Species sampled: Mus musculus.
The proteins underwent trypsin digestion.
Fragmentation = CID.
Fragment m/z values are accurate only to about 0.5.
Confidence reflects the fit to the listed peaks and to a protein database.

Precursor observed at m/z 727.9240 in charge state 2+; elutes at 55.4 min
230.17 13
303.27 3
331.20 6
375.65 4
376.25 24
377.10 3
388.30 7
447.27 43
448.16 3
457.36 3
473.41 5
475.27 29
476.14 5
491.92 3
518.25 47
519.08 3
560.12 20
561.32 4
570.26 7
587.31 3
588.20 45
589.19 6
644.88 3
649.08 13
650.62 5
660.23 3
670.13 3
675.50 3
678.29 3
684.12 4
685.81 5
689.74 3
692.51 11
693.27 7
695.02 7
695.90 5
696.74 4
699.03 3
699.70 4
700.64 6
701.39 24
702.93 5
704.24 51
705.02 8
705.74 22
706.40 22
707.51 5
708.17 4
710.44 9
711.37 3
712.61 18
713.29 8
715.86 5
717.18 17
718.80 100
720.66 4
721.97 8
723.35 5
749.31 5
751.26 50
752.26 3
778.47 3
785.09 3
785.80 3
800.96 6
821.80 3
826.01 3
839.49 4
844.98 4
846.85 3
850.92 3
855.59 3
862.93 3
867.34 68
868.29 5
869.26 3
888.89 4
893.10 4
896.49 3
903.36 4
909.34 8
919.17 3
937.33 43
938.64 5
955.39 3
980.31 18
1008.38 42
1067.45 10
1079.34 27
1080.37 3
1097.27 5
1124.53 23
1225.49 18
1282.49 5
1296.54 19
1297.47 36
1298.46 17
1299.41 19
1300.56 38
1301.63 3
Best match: [TMT6plex]-TGSIYWAAK[TMT6plex] (0.99)
Molecular formula: C63[13C]8H109N13[15N]2O17; Precursor error: -0.0 ppm; Cleavages seen: 8 of 8; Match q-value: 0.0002
Peak assignments: {"b1": 331.20, "y1": 376.25, "y1+i": 377.10, "y2": 447.27, "y2+i": 448.16, "b3": 475.27, "b3+i": 476.14, "y3": 518.25, "y3+i": 519.08, "b4-H2O": 570.26, "b4": 588.20, "b4+i": 589.19, "y4": 704.24, "prec-H2O^2": 718.80, "b5": 751.26, "b5+i": 752.26, "y5": 867.34, "y5+i": 868.29, "a6": 909.34, "b6": 937.33, "y6 or a7": 980.31, "b7": 1008.38, "y7": 1067.45, "b8": 1079.34, "b8+i": 1080.37, "y8": 1124.53}